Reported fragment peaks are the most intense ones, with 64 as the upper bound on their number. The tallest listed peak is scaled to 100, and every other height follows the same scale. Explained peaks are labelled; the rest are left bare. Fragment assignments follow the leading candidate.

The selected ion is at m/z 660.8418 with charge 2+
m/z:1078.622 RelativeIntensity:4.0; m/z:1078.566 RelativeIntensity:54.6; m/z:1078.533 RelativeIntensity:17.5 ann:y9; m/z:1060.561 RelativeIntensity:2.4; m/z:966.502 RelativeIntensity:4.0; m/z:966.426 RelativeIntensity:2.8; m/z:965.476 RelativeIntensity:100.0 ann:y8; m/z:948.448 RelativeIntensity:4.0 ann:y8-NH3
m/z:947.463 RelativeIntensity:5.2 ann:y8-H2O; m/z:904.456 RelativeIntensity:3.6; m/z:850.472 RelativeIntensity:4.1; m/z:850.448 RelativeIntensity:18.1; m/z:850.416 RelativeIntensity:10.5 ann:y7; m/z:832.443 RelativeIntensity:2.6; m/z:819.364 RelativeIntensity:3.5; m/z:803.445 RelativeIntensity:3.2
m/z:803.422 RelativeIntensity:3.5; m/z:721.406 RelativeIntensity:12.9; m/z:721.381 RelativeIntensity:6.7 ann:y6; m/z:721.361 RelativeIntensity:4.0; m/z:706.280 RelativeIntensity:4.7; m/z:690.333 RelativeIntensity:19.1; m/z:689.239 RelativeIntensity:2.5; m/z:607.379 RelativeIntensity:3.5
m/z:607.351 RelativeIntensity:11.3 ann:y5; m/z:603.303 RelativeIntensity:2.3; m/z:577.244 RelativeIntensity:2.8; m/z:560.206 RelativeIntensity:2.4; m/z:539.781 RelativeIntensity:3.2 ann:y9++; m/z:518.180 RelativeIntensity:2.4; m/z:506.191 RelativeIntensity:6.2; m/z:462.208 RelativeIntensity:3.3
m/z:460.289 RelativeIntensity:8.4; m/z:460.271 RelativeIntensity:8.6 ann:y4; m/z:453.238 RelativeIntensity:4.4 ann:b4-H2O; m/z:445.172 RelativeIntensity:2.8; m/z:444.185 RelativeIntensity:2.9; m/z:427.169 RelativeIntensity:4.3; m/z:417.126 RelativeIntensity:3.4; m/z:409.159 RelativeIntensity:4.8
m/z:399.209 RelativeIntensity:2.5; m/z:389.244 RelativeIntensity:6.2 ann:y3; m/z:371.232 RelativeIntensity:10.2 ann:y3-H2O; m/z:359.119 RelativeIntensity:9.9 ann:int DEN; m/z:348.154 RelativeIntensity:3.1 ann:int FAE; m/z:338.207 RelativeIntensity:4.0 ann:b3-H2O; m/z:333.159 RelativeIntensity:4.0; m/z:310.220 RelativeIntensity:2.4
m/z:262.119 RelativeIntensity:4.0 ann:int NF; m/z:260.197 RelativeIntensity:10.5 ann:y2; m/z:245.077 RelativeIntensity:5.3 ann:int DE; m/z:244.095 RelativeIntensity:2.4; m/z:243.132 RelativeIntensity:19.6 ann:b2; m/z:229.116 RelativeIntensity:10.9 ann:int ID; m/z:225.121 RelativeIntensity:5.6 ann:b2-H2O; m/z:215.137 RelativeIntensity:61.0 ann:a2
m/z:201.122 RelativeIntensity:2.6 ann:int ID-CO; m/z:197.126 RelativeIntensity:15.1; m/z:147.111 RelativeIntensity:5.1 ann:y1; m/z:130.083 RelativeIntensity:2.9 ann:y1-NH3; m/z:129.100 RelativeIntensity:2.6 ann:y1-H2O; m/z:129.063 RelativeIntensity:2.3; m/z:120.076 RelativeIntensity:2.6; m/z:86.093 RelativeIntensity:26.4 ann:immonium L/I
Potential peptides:
#1 EIIDENFAELK 0.99
Calculated mass: 1319.6609 Da
Precursor error: +6.2 ppm
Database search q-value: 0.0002
Species: Homo sapiens
Measured neutral mass: 1319.669 Da
Residues the ladder does not order: E1-I2

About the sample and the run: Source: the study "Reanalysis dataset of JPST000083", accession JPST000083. The sample originates from Homo sapiens. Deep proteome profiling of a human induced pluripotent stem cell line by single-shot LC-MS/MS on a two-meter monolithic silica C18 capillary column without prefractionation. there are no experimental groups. iPSC protein digest analysed without prefractionation on a two-meter monolithic silica C18 capillary column coupled to a TripleTOF 5600; data searched with ProteinPilot, X!Tandem and Comet against UniProt/Swiss-Prot human. The sample: strain: 414C2 induced pluripotent stem cell line; material: cells. The peptides come from proteins digested with trypsin. Spectrometer: TripleTOF 5600.